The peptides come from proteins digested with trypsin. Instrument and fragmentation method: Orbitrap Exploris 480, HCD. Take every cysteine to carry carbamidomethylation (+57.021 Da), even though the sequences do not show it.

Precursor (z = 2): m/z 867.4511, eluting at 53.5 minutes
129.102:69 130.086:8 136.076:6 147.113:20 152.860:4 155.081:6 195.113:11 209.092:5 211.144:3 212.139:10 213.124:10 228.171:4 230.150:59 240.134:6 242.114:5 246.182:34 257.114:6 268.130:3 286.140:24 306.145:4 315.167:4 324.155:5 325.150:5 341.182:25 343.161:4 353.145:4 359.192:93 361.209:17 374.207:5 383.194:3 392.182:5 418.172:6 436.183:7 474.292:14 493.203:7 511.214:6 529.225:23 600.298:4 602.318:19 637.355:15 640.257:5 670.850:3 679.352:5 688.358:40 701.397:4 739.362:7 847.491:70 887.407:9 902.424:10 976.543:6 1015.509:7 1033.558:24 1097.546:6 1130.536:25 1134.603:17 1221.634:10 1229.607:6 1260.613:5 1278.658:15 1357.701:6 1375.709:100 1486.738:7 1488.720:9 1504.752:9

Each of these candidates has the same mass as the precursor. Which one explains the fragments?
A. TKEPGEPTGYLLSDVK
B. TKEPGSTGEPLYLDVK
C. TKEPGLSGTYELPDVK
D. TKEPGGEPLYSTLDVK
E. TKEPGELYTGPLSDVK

Option B: TKEPGSTGEPLYLDVK. b and y ions matched to peaks: 12 for A, 21 for B, 11 for C, 13 for D and 11 for E.

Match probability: 0.99
Peak annotations:
y1-18: 129.102
y1-17: 130.086
imm(Y): 136.076
y1: 147.113
PG internal: 155.081
PL internal: 211.144
b2-18: 212.139
b2-17: 213.124
y2-18: 228.171
b2: 230.150
PGS internal: 242.114
y2: 246.182
b3-18: 341.182
PGST internal: 343.161
b3: 359.192
y3: 361.209
PLY internal: 374.207
YLD internal: 392.182
y4: 474.292
PGSTGE internal: 529.225
b6: 600.298
y11-18(2+): 602.318
y5: 637.355
y13-18(2+): 679.352
y13(2+): 688.358
y7: 847.491
b9: 887.407
y8: 976.543
y9: 1033.558
b11: 1097.546
y10: 1134.603
y11: 1221.634
b12: 1260.613
y12: 1278.658
y13-18: 1357.701
y13: 1375.709
y14-18: 1486.738
b14: 1488.720
y14: 1504.752